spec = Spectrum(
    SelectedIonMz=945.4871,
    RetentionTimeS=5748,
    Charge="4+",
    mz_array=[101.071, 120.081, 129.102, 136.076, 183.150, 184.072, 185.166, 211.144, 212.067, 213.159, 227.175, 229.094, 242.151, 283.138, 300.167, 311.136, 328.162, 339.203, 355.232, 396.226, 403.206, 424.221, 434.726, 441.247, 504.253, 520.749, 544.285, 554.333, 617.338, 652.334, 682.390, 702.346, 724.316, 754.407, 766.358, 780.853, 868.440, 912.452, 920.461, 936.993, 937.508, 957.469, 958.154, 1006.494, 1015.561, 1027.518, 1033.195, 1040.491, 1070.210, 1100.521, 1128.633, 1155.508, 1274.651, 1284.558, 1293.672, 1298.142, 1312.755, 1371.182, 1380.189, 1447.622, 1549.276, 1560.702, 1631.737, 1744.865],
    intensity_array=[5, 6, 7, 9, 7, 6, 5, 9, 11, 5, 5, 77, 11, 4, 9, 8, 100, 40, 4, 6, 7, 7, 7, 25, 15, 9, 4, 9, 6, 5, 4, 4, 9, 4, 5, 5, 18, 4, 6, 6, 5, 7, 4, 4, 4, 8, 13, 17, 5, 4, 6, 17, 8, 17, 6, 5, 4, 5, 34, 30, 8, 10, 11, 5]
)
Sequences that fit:
1. NNVILQPLQPDTPYKITVIAIYEDGDGGHLTGNGR	0.99
Molecular formula: C167H264N46O54
Error: -3.5 ppm
Matched intensity: 82%
Source protein: Collagen alpha-1(XII) chain (Col12a1, Q60847)
Taxon: Mus musculus
Neutral mass: 3777.919 Da
Order not shown by the fragments: P7-Q9, P10-I19, G25-D26, G27-H29, G32-R35
Matched peaks: b3 at 328.16, b2 at 229.09, LQP internal at 339.20, y26²⁺ at 1380.19, y14 at 1447.62, b4 at 441.25, y9 at 868.44, y12 at 1155.51, y11 at 1040.49, y13 at 1284.56, y5 at 504.25, y29³⁺ at 1033.20, LQ internal at 242.15, y16 at 1631.74, b2-NH3 at 212.07, y15 at 1560.70, b5 at 554.33, imm(Y) at 136.08, y11²⁺ at 520.75, a3 at 300.17, PL internal at 211.14, y14²⁺ at 724.32, b3-NH3 at 311.14, y29²⁺ at 1549.28, b4-NH3 at 424.22, PL-CO internal at 183.15, y4 at 403.21, y9²⁺ at 434.73, y26³⁺ at 920.46, y6 at 617.34, imm(Q) at 101.07, VI-CO internal at 185.17, VI internal at 213.16, IL internal at 227.18, y15²⁺ at 780.85, y26-H2O²⁺ at 1371.18, PLQPDT internal at 652.33, b6 at 682.39, PDTPYK internal at 702.35, ILQ internal at 355.23

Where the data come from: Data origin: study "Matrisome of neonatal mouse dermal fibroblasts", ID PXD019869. Material from Mus musculus was analysed. Recorded for this sample: material: extracellular matrix deposited by neonatal dermal fibroblasts; genotype: Spag17 heterozygous; extract: decellularized matrix, urea solubilized, deglycosylated, Lys-C/trypsin digest. The protease used was trypsin. Mass spectrometer: LTQ Orbitrap Velos.